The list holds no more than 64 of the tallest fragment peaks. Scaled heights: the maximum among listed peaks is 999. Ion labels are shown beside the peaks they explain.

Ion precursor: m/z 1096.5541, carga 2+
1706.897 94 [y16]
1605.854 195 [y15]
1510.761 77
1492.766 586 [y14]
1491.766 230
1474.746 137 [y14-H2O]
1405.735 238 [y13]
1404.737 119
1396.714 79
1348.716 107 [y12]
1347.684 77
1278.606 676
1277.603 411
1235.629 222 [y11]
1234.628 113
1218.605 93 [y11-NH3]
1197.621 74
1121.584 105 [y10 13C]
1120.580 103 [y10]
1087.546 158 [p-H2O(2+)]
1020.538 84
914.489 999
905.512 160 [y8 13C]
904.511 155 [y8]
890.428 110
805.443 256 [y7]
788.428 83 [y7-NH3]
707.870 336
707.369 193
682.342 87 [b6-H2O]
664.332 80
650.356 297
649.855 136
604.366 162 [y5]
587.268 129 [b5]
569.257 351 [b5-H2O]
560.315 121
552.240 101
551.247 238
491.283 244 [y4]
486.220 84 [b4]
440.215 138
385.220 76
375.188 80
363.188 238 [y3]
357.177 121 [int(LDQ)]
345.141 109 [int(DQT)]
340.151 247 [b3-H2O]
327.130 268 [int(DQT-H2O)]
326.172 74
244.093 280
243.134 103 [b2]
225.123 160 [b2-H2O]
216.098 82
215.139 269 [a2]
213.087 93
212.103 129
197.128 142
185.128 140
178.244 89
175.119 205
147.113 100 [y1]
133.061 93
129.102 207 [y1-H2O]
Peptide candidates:
1) ELDQTISGLN(+0.98)TDVSNLKTDK 75%
2) anything else 25%
Precursor neutral mass: 2191.094 Da

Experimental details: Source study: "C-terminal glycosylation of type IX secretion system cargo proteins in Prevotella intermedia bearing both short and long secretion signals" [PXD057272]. Taxonomy: Prevotella intermedia ATCC 25611 = DSM 20706. The study characterises C-terminal glycosylation and signal cleavage of type IX secretion system cargo proteins in Prevotella intermedia, which carry short or long C-terminal signal domains. Membrane and outer membrane vesicle fractions were partially deglycosylated, separated by SDS-PAGE into gel segments and analysed by LC-MS/MS; culture fluid proteins below 10 kDa were analysed to locate cleavage sites. Conditions of this sample: strain: ATCC 25611; medium: brain-heart infusion and tryptic soy broth with hemin, vitamin K and cysteine; time: 24 h growth. Protease: trypsin. These spectra were measured on Orbitrap Fusion Lumos.